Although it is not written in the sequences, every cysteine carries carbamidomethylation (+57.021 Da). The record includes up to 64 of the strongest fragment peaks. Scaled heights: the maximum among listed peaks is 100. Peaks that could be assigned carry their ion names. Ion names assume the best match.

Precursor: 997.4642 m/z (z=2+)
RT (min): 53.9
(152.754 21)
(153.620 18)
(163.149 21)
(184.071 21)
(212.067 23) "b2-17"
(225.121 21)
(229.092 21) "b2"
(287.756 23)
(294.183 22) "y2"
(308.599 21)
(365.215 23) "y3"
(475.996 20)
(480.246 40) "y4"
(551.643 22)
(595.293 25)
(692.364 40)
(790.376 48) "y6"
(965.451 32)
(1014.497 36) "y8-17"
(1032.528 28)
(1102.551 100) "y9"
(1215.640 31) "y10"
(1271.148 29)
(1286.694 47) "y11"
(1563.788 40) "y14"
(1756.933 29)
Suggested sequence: NNDSGGYAIAQIFYDAFK, firm
Mass error: -4.0 ppm | Intensity explained: 54% | Precursor neutral mass: 1992.914 Da

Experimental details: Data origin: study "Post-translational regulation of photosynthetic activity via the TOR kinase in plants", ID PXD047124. Sample source (organism): Nicotiana benthamiana. The proteins were cleaved with trypsin. Instrument: Q Exactive; fragmentation: HCD.